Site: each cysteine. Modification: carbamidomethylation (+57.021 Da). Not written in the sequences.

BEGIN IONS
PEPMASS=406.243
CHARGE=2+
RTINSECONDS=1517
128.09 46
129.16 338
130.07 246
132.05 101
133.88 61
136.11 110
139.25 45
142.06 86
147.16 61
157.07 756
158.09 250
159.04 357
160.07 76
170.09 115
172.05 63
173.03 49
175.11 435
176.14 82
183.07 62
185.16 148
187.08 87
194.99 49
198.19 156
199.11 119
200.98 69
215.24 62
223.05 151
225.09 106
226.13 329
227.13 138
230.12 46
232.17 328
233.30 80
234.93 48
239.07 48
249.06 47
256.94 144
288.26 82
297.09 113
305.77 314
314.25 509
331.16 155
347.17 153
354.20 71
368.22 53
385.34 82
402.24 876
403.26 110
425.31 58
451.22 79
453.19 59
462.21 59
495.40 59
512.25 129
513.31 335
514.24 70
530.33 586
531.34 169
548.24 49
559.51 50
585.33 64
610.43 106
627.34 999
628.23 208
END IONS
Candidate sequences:
  ALPQAGVR (0.99)
Mods: none | Chemical formula: C35H62N12O10 | Theoretical neutral mass: 810.4712 Da | Matched intensity: 45% | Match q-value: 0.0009 | Protein match: 1,4-alpha-glucan branching enzyme (MSMEG_2349, A0QUV4) | Taxon: Mycolicibacterium smegmatis | Residues whose order the peaks leave open: A1-L2, G6-V7
Matched peaks:
y1	175.11
y3	331.16
y4	402.24
y5	530.33
y6	627.34
y6 2+	314.25
b2	185.16
a2 or y1-H2O	157.07
y4 isotope	403.26
y5 isotope	531.34
y6 isotope	628.23

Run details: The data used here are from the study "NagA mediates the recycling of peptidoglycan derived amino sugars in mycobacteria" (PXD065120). The sample was obtained from Mycolicibacterium smegmatis. Recorded for this sample: material: whole cells; medium: Middlebrook 7H9; time: mid-exponential phase (OD600 0.8); genotype: nagA deletion mutant. The proteins were cleaved with trypsin. Measured on Orbitrap Fusion. MS2 resolution: low (0.5 m/z tolerance).